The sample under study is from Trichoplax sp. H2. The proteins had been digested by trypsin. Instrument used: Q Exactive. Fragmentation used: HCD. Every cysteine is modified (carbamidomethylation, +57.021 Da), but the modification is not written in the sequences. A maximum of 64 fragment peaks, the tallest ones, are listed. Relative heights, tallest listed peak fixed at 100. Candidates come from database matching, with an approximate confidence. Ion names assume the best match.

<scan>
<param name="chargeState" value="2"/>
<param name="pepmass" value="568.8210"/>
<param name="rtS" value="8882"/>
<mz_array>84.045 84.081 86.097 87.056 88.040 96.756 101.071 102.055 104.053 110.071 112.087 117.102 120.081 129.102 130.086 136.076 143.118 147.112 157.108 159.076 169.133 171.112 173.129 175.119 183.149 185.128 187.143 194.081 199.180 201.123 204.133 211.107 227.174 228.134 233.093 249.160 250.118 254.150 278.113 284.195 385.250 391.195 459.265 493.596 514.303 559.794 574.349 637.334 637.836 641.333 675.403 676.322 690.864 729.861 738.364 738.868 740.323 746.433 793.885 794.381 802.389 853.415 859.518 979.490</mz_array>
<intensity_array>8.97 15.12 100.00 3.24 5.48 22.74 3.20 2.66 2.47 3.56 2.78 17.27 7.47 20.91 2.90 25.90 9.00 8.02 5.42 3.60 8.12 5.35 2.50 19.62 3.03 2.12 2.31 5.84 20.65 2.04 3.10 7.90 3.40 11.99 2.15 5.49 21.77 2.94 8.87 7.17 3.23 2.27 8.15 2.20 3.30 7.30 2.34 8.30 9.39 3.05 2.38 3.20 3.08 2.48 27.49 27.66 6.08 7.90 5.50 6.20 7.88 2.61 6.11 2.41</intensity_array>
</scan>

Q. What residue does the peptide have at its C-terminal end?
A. Lysine, symbol K.

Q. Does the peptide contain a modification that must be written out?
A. The answer is no.

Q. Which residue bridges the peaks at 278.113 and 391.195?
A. The match is leucine or isoleucine (L/I): gap 113.082, residue mass 113.084.

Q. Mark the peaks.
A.
147.11  y1
574.35  y5
675.40  y6
746.43  y7
859.52  y8
278.11  b2
391.20  b3
129.10  y1-H2O
130.09  y1-NH3
87.06  a1
250.12  a2
84.05  Q-NH3 immonium
84.08  K-NH3 immonium
86.10  L/I immonium
101.07  Q immonium
136.08  Y immonium

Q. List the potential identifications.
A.
- NYIATVIQSK, 0.98

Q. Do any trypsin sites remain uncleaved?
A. Missed cleavages: none.

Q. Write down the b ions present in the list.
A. b2 and b3.

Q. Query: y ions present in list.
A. y1, y5, y6, y7 and y8.

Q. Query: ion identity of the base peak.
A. The identity of the m/z 86.097 peak is L/I immonium: the immonium ion of leucine or isoleucine.